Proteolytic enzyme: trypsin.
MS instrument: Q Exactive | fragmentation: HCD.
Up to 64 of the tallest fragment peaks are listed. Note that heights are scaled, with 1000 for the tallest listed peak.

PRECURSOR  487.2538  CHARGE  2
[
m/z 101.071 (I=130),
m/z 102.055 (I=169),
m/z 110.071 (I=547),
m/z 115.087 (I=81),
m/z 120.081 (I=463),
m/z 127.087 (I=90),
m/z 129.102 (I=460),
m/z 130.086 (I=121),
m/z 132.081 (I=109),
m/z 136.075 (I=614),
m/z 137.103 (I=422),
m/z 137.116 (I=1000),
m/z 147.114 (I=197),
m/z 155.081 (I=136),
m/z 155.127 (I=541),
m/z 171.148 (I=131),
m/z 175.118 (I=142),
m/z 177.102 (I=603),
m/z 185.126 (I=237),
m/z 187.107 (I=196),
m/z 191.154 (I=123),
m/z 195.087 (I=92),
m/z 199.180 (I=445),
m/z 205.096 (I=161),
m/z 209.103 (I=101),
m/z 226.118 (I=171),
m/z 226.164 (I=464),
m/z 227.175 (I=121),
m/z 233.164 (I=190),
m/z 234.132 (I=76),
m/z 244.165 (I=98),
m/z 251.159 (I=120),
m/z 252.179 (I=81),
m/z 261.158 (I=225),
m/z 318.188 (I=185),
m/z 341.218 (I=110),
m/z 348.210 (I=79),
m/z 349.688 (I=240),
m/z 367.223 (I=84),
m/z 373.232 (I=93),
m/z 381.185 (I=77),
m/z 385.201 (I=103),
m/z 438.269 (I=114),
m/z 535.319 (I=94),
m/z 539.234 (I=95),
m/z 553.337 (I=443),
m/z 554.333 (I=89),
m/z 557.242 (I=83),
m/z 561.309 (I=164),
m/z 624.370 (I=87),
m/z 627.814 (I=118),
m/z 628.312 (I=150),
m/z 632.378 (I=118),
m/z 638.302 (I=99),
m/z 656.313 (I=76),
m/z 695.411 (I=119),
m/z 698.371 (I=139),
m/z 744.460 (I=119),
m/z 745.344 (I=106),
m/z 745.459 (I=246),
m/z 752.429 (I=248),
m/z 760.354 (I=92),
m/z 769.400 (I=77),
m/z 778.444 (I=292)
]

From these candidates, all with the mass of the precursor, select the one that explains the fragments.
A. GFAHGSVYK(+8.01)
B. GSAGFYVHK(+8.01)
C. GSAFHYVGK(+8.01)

A

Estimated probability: 99%
Ions assigned: 137.12 (y1-H2O), 136.08 (Y immonium), 177.10 (a2), 110.07 (H immonium), 155.13 (y1), 120.08 (F immonium), 349.69 (y6^2+), 318.19 (y2), 561.31 (y5), 205.10 (b2), 628.31 (a7), 698.37 (y6), 385.20 (y7^2+), 638.30 (b7-H2O), 539.23 (b6-H2O), 557.24 (b6), 769.40 (y7), 381.19 (int(HGSV)), 656.31 (b7)